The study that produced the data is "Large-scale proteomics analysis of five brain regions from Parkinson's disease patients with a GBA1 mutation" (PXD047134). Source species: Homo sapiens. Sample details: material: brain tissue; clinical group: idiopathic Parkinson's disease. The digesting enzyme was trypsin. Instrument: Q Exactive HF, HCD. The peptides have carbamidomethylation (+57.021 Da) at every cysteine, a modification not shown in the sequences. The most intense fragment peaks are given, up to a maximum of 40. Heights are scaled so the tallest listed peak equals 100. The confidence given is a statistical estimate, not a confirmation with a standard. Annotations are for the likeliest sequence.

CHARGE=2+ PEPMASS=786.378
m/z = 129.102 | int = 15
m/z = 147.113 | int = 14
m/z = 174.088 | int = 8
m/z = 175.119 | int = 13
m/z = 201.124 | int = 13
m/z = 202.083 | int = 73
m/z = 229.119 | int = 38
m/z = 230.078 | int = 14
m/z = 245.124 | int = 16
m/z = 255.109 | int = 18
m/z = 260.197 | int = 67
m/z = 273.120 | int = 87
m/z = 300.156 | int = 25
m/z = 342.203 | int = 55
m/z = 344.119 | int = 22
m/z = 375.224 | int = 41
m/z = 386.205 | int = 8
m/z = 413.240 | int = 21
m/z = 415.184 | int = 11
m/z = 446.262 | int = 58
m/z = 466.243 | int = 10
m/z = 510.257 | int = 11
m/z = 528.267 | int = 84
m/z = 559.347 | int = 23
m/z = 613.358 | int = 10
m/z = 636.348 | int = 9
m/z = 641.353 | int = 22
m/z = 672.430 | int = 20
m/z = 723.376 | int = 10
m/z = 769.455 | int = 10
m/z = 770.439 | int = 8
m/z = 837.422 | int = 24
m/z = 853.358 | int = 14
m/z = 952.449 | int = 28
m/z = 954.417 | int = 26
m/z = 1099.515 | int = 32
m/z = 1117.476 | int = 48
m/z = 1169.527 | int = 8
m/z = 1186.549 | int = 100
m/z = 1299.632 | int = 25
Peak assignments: 175.12 -> y1 +R, 466.24 -> y3 +QY, 636.35 -> y5 +GI, 723.38 -> y6 +S, 837.42 -> y7 +N, 952.45 -> y8 +D, 1099.52 -> y9 +F, 1186.55 -> y10 +S, 1299.63 -> y11 +I, 202.08 -> b2 +NS, 273.12 -> b3 +A, 386.21 -> b4 +I, 1169.53 -> y10-17, 255.11 -> b3-18, 174.09 -> a2, 245.12 -> a3, 201.12 -> int IS, 230.08 -> int DN
Assignment: NSAISFDNSGIQYR, very strong, 99%
Modifications: none; Elemental formula: C67H102N20O24; Bonds covered: 10 of 13; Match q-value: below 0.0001; Residues the ladder does not order: N1-S2, G10-I11, Q12-Y13